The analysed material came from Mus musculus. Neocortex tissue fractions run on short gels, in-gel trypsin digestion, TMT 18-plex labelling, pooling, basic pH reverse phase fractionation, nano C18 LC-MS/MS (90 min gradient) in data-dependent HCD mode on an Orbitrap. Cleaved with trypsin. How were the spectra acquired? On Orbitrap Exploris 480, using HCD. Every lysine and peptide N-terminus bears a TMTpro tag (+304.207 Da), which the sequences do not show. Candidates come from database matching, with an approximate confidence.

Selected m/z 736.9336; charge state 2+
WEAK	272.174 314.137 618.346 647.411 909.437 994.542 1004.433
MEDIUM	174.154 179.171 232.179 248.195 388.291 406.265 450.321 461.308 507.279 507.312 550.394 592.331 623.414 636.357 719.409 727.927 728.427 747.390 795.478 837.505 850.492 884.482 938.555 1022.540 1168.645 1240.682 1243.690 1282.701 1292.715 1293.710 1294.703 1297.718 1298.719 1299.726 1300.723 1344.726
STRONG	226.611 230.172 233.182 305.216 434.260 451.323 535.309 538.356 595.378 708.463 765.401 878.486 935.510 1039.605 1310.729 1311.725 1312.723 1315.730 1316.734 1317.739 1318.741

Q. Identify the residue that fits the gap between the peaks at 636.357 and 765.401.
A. Difference 129.044, in line with glutamate (E) (residue mass 129.043).

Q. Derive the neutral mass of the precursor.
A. It is 1471.853 Da, since (m/z − 1.00728) × 2 gives that value.

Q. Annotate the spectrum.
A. 451.323 is y1; 538.356 is y2; 595.378 is y3; 708.463 is y4; 837.505 is y5; 938.555 is y6; 1039.605 is y7; 434.260 is b1; 535.309 is b2; 636.357 is b3; 765.401 is b4; 878.486 is b5; 935.510 is b6; 1022.540 is b7; 618.346 is b3-H2O; 747.390 is b4-H2O; 406.265 is a1; 507.312 is a2; 850.492 is a5; 994.542 is a7; 727.927 is precursor-H2O++; 305.216 is cleaved tag; 728.427 is precursor-H2O++ M+1

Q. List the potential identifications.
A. ETTELGSK, probability 99%

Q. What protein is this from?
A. Astrotactin-2 (Astn2, Q80Z10), residues 949 to 956 (not unique: other genes encoding it, 1).